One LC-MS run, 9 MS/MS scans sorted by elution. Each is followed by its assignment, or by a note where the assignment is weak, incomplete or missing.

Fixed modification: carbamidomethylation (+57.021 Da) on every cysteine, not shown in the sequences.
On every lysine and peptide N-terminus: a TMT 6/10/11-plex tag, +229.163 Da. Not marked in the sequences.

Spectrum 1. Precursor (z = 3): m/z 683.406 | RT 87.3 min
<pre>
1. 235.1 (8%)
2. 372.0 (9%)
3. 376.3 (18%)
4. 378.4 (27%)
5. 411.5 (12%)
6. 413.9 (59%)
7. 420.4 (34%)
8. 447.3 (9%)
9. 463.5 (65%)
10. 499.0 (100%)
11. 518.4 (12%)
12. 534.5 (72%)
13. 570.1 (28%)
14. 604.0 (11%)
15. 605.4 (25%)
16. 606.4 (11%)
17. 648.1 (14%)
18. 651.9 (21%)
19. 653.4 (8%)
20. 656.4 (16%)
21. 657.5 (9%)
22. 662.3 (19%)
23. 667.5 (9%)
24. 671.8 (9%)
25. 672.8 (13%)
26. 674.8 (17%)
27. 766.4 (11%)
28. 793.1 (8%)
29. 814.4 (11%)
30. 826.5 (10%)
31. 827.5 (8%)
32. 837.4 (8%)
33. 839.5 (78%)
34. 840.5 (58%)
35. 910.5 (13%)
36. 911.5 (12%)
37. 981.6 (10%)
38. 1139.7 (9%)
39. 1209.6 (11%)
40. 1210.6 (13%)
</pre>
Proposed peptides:
  LAAAQAAGLAAAHSVR(+0.98)LAR (35%)
Precursor neutral mass: 2047.196 Da
What each peak is: 378.4 b6^2 | 413.9 b7^2 or b2 | 420.4 y7^2 | 499.0 b9^2 | 534.5 b10^2 | 570.1 b11^2 | 605.4 b12^2 | 656.4 a5 | 667.5 b5-NH3 | 826.5 b7 | 837.4 b16-NH3^2 | 839.5 y7 | 910.5 y8 | 981.6 y9 | 1209.6 b12

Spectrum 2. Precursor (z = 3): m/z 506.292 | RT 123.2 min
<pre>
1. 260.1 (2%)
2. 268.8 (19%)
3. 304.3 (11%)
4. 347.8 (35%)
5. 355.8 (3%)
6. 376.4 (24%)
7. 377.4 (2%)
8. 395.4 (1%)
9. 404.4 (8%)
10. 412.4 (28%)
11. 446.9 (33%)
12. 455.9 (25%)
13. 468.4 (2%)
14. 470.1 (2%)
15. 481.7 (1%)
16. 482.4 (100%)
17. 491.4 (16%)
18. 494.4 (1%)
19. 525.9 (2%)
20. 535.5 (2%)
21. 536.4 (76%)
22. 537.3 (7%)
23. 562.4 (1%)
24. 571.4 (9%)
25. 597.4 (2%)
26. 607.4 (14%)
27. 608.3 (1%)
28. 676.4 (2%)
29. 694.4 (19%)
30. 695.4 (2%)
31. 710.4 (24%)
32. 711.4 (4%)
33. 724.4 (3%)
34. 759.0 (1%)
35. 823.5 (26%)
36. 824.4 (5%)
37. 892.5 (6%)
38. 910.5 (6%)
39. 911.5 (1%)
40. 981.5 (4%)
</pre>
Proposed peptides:
  GYFLISACK (99%)
Theoretical neutral mass: 1515.8525 Da
Backbone bonds with an ion: 6 of 8
Precursor neutral mass: 1515.854 Da
What each peak is: 268.8 y2^2 | 304.3 y3^2 | 347.8 y4^2 | 355.8 b4^2 | 376.4 y1 | 377.4 y1 isotope | 404.4 y5^2 | 412.4 b5^2 | 446.9 b6-H2O^2 | 455.9 b6^2 | 482.4 b7-H2O^2 | 491.4 b7^2 | 536.4 y2 | 537.3 y2 isotope | 571.4 b8^2 | 597.4 b3 | 607.4 y3 | 608.3 y3 isotope | 694.4 y4 | 695.4 y4 isotope | 710.4 b4 | 711.4 b4 isotope | 823.5 b5 | 824.4 b5 isotope | 892.5 b6-H2O | 910.5 b6 | 911.5 b6 isotope | 981.5 b7

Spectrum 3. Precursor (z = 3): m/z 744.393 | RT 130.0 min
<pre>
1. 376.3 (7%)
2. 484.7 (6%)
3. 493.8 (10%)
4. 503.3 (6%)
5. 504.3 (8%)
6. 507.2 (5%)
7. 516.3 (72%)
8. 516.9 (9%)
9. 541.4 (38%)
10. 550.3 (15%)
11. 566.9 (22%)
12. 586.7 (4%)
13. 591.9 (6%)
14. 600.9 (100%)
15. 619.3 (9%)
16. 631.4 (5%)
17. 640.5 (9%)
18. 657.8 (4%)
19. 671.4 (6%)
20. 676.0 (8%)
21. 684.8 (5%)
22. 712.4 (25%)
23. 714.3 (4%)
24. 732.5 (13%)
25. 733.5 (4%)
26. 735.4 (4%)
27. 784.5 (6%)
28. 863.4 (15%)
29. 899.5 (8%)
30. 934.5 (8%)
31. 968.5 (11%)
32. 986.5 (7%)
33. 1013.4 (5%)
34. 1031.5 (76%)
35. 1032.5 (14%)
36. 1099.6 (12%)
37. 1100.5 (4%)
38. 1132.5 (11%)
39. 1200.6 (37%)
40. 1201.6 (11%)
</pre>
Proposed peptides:
  CIPALDSLTPAN(+0.98)EDQK (95%)
Theoretical neutral mass: 2230.1557 Da
Backbone bonds with an ion: 12 of 15
Precursor neutral mass: 2230.157 Da
What each peak is: 376.3 y1 | 493.8 b7^2 | 503.3 b2 | 504.3 y2 | 516.3 y7^2 | 541.4 b8-H2O^2 | 550.3 b8^2 | 566.9 y8^2 | 591.9 b9-H2O^2 | 600.9 b9^2 | 619.3 y3 | 640.5 b10-H2O^2 | 657.8 y10-H2O^2 | 671.4 b4 | 676.0 b11-H2O^2 | 684.8 b11^2 | 784.5 b5 | 863.4 y5 | 899.5 b6 | 934.5 y6 | 968.5 b7-H2O | 986.5 b7 | 1013.4 y7-H2O | 1031.5 y7 | 1032.5 y7 isotope | 1099.6 b8 | 1100.5 b8 isotope | 1132.5 y8 | 1200.6 b9 | 1201.6 b9 isotope

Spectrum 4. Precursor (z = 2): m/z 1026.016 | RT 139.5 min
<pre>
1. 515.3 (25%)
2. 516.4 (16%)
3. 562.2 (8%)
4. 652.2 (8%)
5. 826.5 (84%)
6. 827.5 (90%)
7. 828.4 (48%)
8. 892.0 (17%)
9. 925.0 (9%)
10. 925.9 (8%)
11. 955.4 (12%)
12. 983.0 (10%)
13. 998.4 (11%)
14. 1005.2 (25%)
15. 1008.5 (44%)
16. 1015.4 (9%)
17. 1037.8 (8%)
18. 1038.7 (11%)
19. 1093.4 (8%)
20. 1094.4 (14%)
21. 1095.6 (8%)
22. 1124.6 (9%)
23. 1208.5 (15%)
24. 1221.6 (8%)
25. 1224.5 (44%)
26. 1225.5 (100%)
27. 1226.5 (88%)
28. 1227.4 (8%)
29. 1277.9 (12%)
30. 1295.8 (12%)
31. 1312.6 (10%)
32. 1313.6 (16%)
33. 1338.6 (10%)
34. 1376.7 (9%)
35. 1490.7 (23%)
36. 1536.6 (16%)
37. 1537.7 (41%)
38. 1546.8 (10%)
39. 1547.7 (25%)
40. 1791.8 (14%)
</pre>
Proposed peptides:
  SPTPTLPLSTSSFDEQN(+0.98) (25%)
  SPTPTLPLSTSSFDEQ(+0.98)N (20%)
Precursor neutral mass: 2050.017 Da
What each peak is (top candidate): 515.3 b3 | 826.5 b6 | 827.5 y7 | 828.4 y7 isotope | 998.4 y9-NH3 | 1015.4 y9 | 1208.5 y11-NH3 | 1224.5 b10 | 1225.5 y11 | 1226.5 y11 isotope | 1338.6 y12 | 1536.6 y14

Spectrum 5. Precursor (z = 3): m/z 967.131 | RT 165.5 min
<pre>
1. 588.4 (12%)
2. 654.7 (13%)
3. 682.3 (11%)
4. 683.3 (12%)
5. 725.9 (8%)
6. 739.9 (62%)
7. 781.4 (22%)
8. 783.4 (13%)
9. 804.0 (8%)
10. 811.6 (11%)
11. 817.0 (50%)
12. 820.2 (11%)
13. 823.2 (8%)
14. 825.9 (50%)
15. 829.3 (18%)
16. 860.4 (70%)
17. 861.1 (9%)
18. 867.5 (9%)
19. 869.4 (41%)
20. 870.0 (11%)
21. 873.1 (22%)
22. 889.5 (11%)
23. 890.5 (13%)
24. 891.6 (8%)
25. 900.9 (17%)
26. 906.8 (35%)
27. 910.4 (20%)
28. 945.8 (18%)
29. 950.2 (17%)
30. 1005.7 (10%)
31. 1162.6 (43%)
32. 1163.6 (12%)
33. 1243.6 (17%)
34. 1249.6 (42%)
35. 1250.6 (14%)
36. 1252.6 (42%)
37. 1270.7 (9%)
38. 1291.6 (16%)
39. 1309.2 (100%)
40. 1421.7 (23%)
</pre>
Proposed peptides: not identified
Precursor neutral mass: 2898.371 Da

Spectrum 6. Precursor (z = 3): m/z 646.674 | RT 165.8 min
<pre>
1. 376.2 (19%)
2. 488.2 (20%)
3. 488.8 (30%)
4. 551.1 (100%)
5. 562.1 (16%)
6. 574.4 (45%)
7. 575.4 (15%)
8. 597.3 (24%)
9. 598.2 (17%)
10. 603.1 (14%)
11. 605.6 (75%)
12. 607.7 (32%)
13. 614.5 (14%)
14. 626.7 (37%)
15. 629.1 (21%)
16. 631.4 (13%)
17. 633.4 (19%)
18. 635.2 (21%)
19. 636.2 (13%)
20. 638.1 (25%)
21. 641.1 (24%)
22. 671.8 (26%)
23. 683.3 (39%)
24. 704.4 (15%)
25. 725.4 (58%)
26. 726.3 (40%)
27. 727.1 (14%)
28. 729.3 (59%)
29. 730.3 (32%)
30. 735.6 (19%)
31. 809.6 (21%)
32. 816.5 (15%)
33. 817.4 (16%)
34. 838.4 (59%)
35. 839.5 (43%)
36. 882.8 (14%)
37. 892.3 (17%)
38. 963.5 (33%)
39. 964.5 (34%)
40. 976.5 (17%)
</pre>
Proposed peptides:
  AQ(+0.98)LADSFHLQQFFR (90%)
Theoretical neutral mass: 1936.9998 Da
Backbone bonds with an ion: 8 of 13
Precursor neutral mass: 1937.000 Da
What each peak is: 488.2 y7^2 | 551.1 b8^2 | 562.1 y8^2 | 597.3 y4 | 605.6 y9^2 | 607.7 b9^2 | 671.8 b10^2 | 725.4 y5 | 729.3 b5 | 730.3 b5 isotope | 735.6 b11^2 | 816.5 b6 | 838.4 y6 | 882.8 b13^2 | 963.5 b7

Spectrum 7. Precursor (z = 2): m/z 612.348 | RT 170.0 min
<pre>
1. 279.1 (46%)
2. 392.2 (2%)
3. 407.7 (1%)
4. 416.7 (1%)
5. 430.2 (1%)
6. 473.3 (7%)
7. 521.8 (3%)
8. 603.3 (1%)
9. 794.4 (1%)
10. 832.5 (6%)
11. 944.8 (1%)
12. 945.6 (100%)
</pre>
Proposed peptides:
  VTPGTFIPY (90%)
Theoretical neutral mass: 1222.6801 Da
Backbone bonds with an ion: 3 of 8
Precursor neutral mass: 1222.681 Da
What each peak is: 279.1 y2 | 392.2 y3 | 430.2 b2 | 794.4 y7 | 832.5 b6 | 945.6 b7

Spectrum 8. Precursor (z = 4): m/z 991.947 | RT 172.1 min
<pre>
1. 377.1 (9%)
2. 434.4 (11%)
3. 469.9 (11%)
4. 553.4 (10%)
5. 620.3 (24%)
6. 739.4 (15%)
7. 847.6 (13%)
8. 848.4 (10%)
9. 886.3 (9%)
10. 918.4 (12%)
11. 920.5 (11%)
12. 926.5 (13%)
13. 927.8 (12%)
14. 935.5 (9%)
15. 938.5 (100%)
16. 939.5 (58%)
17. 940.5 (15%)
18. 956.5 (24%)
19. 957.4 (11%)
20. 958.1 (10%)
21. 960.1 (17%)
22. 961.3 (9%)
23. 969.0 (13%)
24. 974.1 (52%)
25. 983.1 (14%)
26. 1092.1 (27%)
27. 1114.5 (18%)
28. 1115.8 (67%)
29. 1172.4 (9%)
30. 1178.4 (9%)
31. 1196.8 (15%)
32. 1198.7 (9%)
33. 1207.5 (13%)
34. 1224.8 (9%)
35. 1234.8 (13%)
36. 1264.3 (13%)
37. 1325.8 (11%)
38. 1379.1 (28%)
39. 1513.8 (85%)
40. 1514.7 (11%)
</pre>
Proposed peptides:
  LPIEGAGAPGDPM(+15.99)DQEDLGPCSEEEEFQQDVMAR with an M+2 precursor (85%)
Theoretical neutral mass: 3961.7495 Da
Backbone bonds with an ion: 9 of 33
Precursor neutral mass: 3963.759 Da (M+2 peak)
What each peak is: 377.1 y3 | 434.4 b7^2 | 469.9 b8^2 | 553.4 b3 | 739.4 b5 | 847.6 y7 | 920.5 b8-H2O | 927.8 y15^2 | 938.5 b8 | 939.5 b8 isotope | 956.5 y16^2 | 1207.5 b11

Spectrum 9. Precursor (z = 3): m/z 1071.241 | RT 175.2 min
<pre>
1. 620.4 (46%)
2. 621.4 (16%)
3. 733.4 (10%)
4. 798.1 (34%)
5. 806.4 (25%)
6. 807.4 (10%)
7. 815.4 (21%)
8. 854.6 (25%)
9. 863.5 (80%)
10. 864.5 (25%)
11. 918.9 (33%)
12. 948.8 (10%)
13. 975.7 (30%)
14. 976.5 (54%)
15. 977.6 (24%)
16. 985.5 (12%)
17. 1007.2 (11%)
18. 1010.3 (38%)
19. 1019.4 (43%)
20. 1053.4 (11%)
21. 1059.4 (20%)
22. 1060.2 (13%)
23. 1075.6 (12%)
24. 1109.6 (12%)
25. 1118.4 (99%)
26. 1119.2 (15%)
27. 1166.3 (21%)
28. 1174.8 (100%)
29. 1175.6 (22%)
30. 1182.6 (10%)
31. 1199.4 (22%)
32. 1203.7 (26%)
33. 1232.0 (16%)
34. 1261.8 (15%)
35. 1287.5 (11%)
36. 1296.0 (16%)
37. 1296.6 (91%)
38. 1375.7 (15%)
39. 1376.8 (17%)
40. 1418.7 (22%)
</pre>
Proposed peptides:
  DNIQDAVTIHEEIQN(+0.98)SVVLGGEPFK (35%)
  DNIQDAVTIHEEIQNSVVLGGEPFK with an M+1 precursor (30%)
  DNIQDAVTIHEEIQ(+0.98)NSVVLGGEPFK (20%)
A deamidated peptide is hard to tell from a heavier isotope of the unmodified one.
Precursor neutral mass: 3210.701 Da
What each peak is (top candidate): 620.4 y3 | 621.4 y3 isotope | 733.4 b11^2 | 798.1 b12^2 | 806.4 y5 | 807.4 y5 isotope | 815.4 b5 | 854.6 b13^2 | 863.5 y6 | 864.5 y6 isotope | 918.9 b14^2 or y23^3 | 975.7 b15^2 | 976.5 y7 | 977.6 y7 isotope | 985.5 b7 | 1007.2 y16^2 | 1019.4 b16^2 | 1075.6 y8 | 1109.6 b18-H2O^2 | 1118.4 b18^2 | 1166.3 b19-H2O^2 | 1174.8 y9 | 1182.6 b9-NH3 | 1199.4 y20^2 | 1203.7 b20^2 | 1232.0 b21^2 | 1261.8 y10 | 1296.6 b22^2 | 1376.8 y11 | 1418.7 b24^2

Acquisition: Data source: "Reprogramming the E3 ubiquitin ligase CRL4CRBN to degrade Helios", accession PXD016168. The sample was prepared from Homo sapiens. The sample: run type: fraction series; strain: Jurkat; material: cells; health: T-cell acute lymphoblastic leukemia cell line; time: 4 hours; tmt channels: vehicle (DMSO) x3, ALV1 1 µM, ALV2 1 µM; fraction: 4. Proteins were subjected to digestion with trypsin. The measurements used Orbitrap Fusion Lumos as the mass spectrometer and CID for fragmentation. MS2 resolution: low (0.5 m/z tolerance).